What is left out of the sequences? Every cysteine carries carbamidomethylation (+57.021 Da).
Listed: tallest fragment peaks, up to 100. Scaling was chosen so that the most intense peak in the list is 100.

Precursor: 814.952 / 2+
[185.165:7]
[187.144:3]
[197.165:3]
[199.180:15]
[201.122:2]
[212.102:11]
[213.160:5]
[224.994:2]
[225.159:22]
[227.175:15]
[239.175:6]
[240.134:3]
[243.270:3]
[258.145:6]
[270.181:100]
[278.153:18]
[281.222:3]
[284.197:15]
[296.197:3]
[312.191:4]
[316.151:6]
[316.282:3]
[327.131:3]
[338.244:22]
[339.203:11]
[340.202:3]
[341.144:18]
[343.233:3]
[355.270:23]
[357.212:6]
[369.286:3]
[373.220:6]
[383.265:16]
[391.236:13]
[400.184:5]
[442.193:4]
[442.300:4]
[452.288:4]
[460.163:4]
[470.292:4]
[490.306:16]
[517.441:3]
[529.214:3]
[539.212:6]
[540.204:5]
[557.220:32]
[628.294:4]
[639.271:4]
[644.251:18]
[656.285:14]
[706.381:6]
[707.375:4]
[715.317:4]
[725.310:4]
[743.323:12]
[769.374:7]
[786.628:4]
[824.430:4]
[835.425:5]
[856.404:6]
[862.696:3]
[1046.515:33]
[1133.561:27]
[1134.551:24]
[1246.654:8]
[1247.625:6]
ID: LGVLLSPNETDVLMK, 0.99
Modifications: none | Elemental formula: C72H125N17O23S | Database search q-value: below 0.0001 | From protein: Uncharacterized protein (LMXM_36_3120, E9AT90) | Organism: Leishmania mexicana
Annotation: b3 270.181, y2 278.153, int. TDV 316.151, int. PNE 341.144, a4 355.270, b4 383.265, y3 391.236, int. PNET 442.193, y4 490.306, int. PNETD 557.220, int. PNETDV 656.285, y6 706.381, y7 835.425, y9 1046.515, y10 1133.561

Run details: The sample was sourced from Leishmania mexicana MHOM/GT/2001/U1103. Sample details: strain: MHOM/GT/2001/U1103 Cas9 T7; material: flagellar skeletons (axonemes) of promastigotes; genotype: parental (Cas9 T7); extract: detergent- and salt-insoluble flagellar skeleton fraction. The protease used was trypsin. Peptides were fragmented with HCD and the spectra were recorded on Q Exactive.